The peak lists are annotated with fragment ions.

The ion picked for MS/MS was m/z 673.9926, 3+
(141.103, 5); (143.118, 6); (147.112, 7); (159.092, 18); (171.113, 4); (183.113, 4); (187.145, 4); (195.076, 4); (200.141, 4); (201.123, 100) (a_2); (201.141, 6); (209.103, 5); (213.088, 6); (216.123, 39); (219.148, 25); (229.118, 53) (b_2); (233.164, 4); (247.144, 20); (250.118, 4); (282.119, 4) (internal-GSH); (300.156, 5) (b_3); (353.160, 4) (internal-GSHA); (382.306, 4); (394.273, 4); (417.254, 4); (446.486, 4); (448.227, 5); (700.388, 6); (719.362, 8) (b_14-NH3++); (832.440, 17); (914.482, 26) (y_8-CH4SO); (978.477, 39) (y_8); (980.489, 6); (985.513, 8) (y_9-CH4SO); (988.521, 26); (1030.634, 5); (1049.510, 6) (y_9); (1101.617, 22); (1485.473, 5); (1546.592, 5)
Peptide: DLANYLGSHAPDLSMM(ox)IR
How sure: 30%
Other candidates: DLANYLGSHAPDLSM(ox)MIR [30%]; anything else [40%]
The peaks do not settle the modification site.
Neutral mass: 2018.956 Da
Probably co-isolated: VFLGVLENLSEK (2+, m/z 674.38): y_1 147.11, b_2 247.14, b_4 417.25, y_7 832.44, y_9 988.52, y_10 1101.62

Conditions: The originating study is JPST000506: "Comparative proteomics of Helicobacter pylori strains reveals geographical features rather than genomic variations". Enzyme: trypsin.